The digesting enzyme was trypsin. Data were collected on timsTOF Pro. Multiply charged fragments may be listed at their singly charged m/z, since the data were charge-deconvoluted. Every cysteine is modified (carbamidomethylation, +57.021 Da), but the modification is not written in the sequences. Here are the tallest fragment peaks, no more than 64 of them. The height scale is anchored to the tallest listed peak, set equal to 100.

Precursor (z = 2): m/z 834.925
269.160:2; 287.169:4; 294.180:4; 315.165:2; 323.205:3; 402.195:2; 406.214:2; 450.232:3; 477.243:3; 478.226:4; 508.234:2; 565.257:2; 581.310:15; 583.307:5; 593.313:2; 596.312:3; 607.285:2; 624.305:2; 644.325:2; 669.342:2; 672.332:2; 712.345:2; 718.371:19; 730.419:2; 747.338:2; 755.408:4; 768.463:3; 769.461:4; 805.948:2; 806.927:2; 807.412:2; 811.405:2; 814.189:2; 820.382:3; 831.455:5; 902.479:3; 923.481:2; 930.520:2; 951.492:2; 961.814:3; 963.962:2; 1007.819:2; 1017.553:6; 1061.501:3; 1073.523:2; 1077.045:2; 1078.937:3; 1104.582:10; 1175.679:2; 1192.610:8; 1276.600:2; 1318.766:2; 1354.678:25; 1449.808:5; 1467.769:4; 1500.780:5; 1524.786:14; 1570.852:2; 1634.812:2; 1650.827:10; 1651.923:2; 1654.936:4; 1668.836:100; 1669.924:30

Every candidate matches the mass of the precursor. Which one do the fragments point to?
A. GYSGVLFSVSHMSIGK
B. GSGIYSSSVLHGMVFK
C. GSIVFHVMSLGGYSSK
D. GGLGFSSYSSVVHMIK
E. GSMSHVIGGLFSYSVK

B
The b and y ions that match come to 1 for A, 15 for B, 2 for C, 0 for D and 3 for E.

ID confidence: 99%
Explained peaks: 287.169 a4; 294.180 y2; 315.165 b4; 450.232 a5; 478.226 b5; 565.257 b6; 581.310 y5; 596.312 y11^2; 718.371 y6; 820.382 b9-H2O; 831.455 y7; 930.520 y8; 1017.553 y9; 1104.582 y10; 1276.600 b13; 1354.678 y12; 1467.769 y13; 1524.786 y14; 1668.836 prec